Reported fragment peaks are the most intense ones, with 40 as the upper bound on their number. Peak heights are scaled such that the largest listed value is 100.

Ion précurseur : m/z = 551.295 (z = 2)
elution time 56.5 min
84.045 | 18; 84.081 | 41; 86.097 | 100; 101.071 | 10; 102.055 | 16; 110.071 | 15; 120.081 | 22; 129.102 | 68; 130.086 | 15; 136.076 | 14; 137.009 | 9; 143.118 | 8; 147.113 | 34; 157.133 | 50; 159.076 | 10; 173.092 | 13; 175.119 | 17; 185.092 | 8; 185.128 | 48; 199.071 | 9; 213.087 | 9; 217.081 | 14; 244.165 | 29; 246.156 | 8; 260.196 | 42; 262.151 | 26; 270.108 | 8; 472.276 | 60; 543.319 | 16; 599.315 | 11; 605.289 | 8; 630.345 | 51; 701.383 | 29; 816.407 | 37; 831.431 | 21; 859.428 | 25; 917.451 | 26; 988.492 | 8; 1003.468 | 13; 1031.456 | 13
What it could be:
1. LATN(+0.98)ASAPDLK | 99%
Mods: deamidation on N4 | Elemental formula: C47H80N12O18 | Intensity explained: 69% | Cleavages seen: 8 of 10 | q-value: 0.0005
Annotation: 147.113 is y1 | 260.196 is y2 | 472.276 is y4 | 630.345 is y6 | 701.383 is y7 | 816.407 is y8 | 917.451 is y9 | 988.492 is y10 | 185.128 is b2 | 129.102 is y1-H2O | 130.086 is y1-NH3 | 157.133 is a2 | 159.076 is internal-AS | 173.092 is internal-AT | 185.092 is internal-PD-CO | 199.071 is internal-TN(+0.98)-H2O | 213.087 is internal-PD | 217.081 is internal-TN(+0.98) | 84.081 is Imm-K-NH3 | 86.097 is Imm-L/I

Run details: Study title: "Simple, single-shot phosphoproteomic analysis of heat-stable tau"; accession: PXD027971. Species listed for the study: Macaca mulatta and Rattus norvegicus. Sample conditions: material: dorsolateral prefrontal cortex; time: 25.3 years of age; age group: aged; extract: heat-stable fraction, total lysate (unenriched). For digestion, trypsin was used. The data come from Q Exactive.